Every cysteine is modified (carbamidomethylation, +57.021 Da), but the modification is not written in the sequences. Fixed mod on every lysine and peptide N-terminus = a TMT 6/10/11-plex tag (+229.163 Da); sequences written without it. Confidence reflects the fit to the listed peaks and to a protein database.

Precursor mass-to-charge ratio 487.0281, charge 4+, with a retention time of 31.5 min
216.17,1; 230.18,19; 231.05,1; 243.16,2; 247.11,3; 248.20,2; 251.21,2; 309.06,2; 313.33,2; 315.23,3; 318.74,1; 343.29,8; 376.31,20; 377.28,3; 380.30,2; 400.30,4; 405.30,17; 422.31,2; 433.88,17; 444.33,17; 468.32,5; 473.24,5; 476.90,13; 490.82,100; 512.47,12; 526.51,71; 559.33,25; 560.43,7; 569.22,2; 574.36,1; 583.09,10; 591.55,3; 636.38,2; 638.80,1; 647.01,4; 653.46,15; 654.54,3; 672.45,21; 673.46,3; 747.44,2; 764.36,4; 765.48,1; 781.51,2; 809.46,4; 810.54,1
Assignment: LTDIHGNALQYNK
Conf.: confident, 99%
Modifications: only the fixed ones
Elemental formula: C81[13C]8H143N21[15N]2O25
Precursor error: -0.1 ppm
Intensity explained: 80%
Bonds covered: 11 of 12
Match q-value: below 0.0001
Peak assignments:
216.17,1 ?; 230.18,19 ?; 231.05,1 ?; 243.16,2 ?; 247.11,3 ?; 248.20,2 ?; 251.21,2 ?; 309.06,2 ?; 313.33,2 ?; 315.23,3 a1; 318.74,1 ?; 343.29,8 b1; 376.31,20 y1; 377.28,3 y1 13C; 380.30,2 ?; 400.30,4 ?; 405.30,17 b5++; 422.31,2 ?; 433.88,17 b6++; 444.33,17 b2; 468.32,5 ?; 473.24,5 y2-NH3; 476.90,13 ?; 490.82,100 b7++; 512.47,12 ?; 526.51,71 b8++; 559.33,25 b3; 560.43,7 b3 13C; 569.22,2 ?; 574.36,1 ?; 583.09,10 b9++; 591.55,3 ?; 636.38,2 ?; 638.80,1 ?; 647.01,4 b10++; 653.46,15 y3; 654.54,3 y3 13C; 672.45,21 b4; 673.46,3 b4 13C; 747.44,2 ?; 764.36,4 y4-NH3; 765.48,1 y4-NH3 13C; 781.51,2 ?; 809.46,4 b5; 810.54,1 b5 13C

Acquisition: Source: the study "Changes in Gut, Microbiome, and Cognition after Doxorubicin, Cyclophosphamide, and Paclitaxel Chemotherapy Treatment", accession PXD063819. Species of origin: Mus musculus. The peptides come from proteins digested with trypsin. Instrument for these spectra: Orbitrap Eclipse. Fragment masses are of low resolution, good to about 0.5 m/z.